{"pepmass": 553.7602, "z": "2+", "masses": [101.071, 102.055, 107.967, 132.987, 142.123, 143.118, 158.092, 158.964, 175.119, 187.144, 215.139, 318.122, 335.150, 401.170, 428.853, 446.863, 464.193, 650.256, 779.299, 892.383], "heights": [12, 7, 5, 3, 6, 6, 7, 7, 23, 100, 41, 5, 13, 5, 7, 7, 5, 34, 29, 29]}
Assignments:
  175.12 y1 +R
  335.15 y2 +C[+57.0215]
  464.19 y3 +E
  650.26 y5 +GE
  779.30 y6 +E
  892.38 y7 +L
  215.14 b2 +TL
  158.09 y1-17
  318.12 y2-17
  187.14 a2
  102.06 E immonium
Proposed peptide: TLLEGEEC[+57.0215]R, 0.99
Modifications: carbamidomethylation on C8 | Molecular formula: C44H75N13O18S | Error: -1.4 ppm | Matched intensity: 84% | Bond coverage: 6 of 8 | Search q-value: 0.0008 | Precursor neutral mass: 1105.506 Da

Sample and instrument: The biological material was derived from Rattus norvegicus. Sample details: method: nanoLC-MS/MS, data-dependent acquisition, label-free. The proteins were cleaved with trypsin.